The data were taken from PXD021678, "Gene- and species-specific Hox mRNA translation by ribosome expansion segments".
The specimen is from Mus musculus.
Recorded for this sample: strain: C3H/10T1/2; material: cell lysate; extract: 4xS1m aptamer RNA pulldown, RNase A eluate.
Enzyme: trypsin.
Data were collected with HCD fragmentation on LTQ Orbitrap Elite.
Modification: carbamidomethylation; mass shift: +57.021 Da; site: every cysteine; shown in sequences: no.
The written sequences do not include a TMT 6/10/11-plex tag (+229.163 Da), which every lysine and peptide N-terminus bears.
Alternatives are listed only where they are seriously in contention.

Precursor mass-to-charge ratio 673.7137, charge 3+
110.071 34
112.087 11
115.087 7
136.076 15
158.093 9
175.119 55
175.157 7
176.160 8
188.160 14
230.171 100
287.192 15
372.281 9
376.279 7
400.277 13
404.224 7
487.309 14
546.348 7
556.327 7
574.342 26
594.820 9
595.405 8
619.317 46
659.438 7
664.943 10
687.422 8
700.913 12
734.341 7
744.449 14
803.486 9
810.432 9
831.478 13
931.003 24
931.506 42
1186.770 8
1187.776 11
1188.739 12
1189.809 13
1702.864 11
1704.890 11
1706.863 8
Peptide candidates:
1) GLSSLGSPKDSQGTAR (99%)
Chemical formula: C79[13C]8H149N23[15N]2O29; Explained intensity: 59%; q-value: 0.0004; Protein match: Surfeit locus protein 6 (Surf6, P70279); Residues: 91-106; Neutral mass: 2018.119 Da; Order not fixed by the main ion series: P8-K9, S11-Q12, G13-A15
Marked peaks:
ion	m/z
y1	175.12
y4	404.22
y6	619.32
y7	734.34
y14(2+)	810.43
b1	287.19
b2	400.28
b3	487.31
b4	574.34
b5	687.42
b6	744.45
b7	831.48
b10(2+)	700.91
y1-NH3	158.09
b4-H2O	556.33
a2	372.28
a4	546.35
a7	803.49
immonium R-NH3	112.09
tag ion	230.17